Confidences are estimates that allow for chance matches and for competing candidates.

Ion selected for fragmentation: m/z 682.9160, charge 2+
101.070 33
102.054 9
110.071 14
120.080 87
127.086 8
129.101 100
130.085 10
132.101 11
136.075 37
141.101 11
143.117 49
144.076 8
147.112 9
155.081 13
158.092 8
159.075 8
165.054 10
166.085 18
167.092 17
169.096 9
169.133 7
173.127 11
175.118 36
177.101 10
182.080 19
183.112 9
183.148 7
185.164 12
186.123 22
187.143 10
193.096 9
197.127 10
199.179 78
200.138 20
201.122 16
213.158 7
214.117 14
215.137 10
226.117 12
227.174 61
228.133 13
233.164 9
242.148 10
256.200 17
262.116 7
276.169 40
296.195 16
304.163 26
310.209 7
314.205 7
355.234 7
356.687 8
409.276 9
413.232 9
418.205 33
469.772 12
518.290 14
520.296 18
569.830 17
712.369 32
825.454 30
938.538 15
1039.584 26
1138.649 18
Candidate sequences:
#1 ILVTLLH(+57.02)TLER [90%]
Molecular formula: C62H109N17O17 | Mass error: -0.9 ppm | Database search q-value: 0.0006 | Neutral mass: 1363.817 Da | Order not shown by the fragments: T8-L9
Annotated peaks:
101.070 33 ?
102.054 9 imm E
110.071 14 imm H
120.080 87 ?
127.086 8 ?
129.101 100 ?
130.085 10 ?
132.101 11 ?
136.075 37 ?
141.101 11 ?
143.117 49 ?
144.076 8 ?
147.112 9 ?
155.081 13 ?
158.092 8 y1-NH3
159.075 8 ?
165.054 10 ?
166.085 18 ?
167.092 17 ?
169.096 9 ?
169.133 7 ?
173.127 11 ?
175.118 36 y1
177.101 10 ?
182.080 19 ?
183.112 9 ?
183.148 7 ?
185.164 12 ?
186.123 22 ?
187.143 10 ?
193.096 9 ?
197.127 10 ?
199.179 78 a2
200.138 20 ?
201.122 16 ?
213.158 7 ?
214.117 14 ?
215.137 10 ?
226.117 12 ?
227.174 61 b2
228.133 13 ?
233.164 9 ?
242.148 10 ?
256.200 17 ?
262.116 7 ?
276.169 40 ?
296.195 16 int(LVT-H2O)
304.163 26 y2
310.209 7 ?
314.205 7 int(LVT)
355.234 7 ?
356.687 8 y5^2+
409.276 9 b4-H2O
413.232 9 y6^2+
418.205 33 ?
469.772 12 y7^2+
518.290 14 y4
520.296 18 y8^2+
569.830 17 y9^2+
712.369 32 y5
825.454 30 y6
938.538 15 y7
1039.584 26 y8
1138.649 18 y9

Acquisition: Protease for the digest: trypsin. Ion dissociation was performed by HCD.